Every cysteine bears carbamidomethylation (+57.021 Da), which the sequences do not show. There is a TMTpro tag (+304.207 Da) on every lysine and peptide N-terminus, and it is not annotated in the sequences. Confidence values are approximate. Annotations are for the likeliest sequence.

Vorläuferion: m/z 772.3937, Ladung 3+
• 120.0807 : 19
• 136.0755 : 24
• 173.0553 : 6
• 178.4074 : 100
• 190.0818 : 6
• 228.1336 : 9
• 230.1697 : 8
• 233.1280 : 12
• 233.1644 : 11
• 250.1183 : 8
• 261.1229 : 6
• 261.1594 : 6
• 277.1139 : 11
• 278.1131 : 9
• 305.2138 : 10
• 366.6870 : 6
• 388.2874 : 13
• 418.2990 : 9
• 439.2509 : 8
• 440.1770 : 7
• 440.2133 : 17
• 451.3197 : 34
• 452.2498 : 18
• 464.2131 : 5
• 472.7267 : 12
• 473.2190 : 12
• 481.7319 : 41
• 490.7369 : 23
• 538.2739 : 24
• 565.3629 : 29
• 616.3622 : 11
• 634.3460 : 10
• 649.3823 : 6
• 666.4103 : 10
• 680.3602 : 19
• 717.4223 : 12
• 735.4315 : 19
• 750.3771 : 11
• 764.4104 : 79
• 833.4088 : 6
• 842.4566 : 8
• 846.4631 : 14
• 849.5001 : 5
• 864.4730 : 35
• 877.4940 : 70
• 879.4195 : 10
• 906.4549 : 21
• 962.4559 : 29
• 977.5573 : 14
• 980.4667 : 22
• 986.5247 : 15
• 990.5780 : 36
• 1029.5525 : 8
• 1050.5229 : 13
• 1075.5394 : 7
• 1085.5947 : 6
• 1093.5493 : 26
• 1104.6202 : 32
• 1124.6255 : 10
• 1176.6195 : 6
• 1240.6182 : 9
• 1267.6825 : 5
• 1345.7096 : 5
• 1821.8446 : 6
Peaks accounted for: 717.4223 (y7), 1050.5229 (y10), 452.2498 (b1), 680.3602 (b3), 906.4549 (b5), 986.5247 (y10-CH4SO), 1085.5947 (y11-CH4SO), 1345.7096 (y13-CH4SO), 616.3622 (b3-CH4SO), 842.4566 (b5-CH4SO), 136.0755 (immonium Y), 305.2138 (intact tag)
Hits:
1. M[Oxidation]LDPEPYVGEM[Oxidation]SAVTLAR	90%
Mass error: +3.6 ppm | Matched intensity: 15% | Cleavages seen: 5 of 17 | Protein: Cullin-associated NEDD8-dissociated protein 2 (CAND2, O75155) | Neutral mass: 2314.159 Da | Order not shown by the fragments: L2-D3, P4-E5, P6-V8, G9-M11, S12-R18

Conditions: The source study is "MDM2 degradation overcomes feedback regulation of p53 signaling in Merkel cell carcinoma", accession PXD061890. Taxonomy: Homo sapiens. Protease for the digest: trypsin. These are HCD spectra acquired on Orbitrap Fusion Lumos.